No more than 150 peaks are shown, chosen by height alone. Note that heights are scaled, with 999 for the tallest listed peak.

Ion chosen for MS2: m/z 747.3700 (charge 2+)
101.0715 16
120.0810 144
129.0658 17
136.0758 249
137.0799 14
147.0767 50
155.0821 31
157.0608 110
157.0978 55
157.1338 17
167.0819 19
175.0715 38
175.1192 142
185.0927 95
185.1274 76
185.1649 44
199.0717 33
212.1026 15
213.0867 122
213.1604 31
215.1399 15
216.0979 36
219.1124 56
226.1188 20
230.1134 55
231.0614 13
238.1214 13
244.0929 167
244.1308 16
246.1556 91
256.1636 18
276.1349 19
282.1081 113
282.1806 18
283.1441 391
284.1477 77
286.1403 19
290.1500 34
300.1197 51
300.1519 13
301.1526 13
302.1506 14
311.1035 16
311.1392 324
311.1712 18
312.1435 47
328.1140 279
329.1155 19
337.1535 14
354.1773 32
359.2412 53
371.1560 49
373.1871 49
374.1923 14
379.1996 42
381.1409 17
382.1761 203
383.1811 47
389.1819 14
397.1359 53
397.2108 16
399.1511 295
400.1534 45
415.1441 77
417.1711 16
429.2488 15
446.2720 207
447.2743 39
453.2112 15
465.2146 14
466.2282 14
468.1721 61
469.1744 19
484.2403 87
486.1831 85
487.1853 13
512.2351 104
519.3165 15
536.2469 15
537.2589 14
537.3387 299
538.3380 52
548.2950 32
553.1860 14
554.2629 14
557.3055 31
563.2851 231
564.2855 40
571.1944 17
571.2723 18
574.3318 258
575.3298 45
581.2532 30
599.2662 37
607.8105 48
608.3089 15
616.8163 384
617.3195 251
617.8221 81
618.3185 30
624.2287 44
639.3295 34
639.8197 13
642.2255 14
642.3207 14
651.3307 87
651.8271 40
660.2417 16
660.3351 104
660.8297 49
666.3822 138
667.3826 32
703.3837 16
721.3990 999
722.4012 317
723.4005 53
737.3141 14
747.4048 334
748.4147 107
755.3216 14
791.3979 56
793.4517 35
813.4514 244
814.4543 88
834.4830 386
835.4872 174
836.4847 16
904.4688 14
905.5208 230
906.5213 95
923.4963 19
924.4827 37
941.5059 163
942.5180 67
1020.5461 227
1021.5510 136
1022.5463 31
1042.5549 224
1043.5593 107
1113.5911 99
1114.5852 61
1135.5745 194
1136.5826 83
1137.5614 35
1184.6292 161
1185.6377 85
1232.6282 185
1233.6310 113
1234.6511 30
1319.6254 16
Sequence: SSSPDDAIFQSLAR 0.90
Calculated monoisotopic mass: 1492.7158 Da | Explained intensity: 56% | Backbone bonds with an ion: 12 of 13 | From protein: Carboxypeptidase E (CPE, P16870) | Taxon: Homo sapiens
Marked peaks: 721.3990 y6; 834.4830 y7; 616.8163 y11 2+; 722.4012 y6 iso1; 399.1511 int. PDDA; 328.1140 int. PDD; 574.3318 y5; 617.3195 y11 2+ iso1; 905.5208 y8; 1020.5461 y9; 446.2720 y4; 1135.5745 y10; 1232.6282 y11; 835.4872 y7 iso1; 244.0929 b3-H2O; 120.0810 immonium F; 175.1192 y1; 1021.5510 y9 iso1; 213.0867 int. PD; 282.1081 int. SPD-H2O; 1233.6310 y11 iso1; 157.0608 b2-H2O; 512.2351 int. PDDAI; 660.3351 y12 2+; 185.0927 int. SP; 906.5213 y8 iso1; 246.1556 y2; 651.3307 y12-H2O 2+; 1136.5826 y10 iso1; 617.8221 y11 2+ iso2; 415.1441 int. SPDD; 185.1274 int. AI; 157.0978 int. SP-CO; 359.2412 y3; 723.4005 y6 iso2; 300.1197 int. SPD; 147.0767 a2; 607.8105 y11-H2O 2+; 575.3298 y5 iso1; 400.1534 int. PDDA iso1; 651.8271 y12-H2O 2+ iso1; 447.2743 y4 iso1; 175.0715 b2; 216.0979 int. QS; 1022.5463 y9 iso2; 557.3055 y5-NH3; 618.3185 y11 2+ iso3; 276.1349 int. FQ; 167.0819 int. SP-H2O; 329.1155 int. PDD iso1; 157.1338 int. AI-CO; 571.1944 b6-H2O; 836.4847 y7 iso2; 101.0715 immonium Q; 660.2417 b7; 703.3837 y6-H2O; 608.3089 y11-H2O 2+ iso1; 429.2488 y4-NH3; 755.3216 b8-H2O; 231.0614 int. DD

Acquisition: The sample under study is from Homo sapiens. Sample conditions: material: prostate tissue, formalin-fixed paraffin-embedded; method: Super-SILAC spike-in standard, SAX fractionation, Q Exactive; extract: whole cell protein extract, FASP digest. Fragmentation type: HCD.